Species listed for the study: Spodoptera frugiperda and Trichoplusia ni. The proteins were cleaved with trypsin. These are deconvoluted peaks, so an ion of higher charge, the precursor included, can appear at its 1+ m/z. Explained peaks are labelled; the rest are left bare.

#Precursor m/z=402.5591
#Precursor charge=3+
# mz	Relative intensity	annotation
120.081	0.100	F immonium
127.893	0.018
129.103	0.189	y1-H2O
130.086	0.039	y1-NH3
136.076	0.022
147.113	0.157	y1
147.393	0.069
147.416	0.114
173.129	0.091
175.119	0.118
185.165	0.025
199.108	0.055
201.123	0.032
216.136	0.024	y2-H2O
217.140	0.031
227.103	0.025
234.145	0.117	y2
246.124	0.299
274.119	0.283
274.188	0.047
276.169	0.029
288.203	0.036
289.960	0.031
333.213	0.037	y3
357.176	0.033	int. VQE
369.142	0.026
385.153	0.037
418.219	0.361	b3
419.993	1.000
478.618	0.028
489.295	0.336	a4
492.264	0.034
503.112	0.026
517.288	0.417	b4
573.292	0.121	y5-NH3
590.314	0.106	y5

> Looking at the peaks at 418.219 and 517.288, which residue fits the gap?
A gap of 99.069 fits valine (V), residue mass 99.068.

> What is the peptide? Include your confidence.
RFNVVQEVSK
Probability: 99%
Other possibilities: none found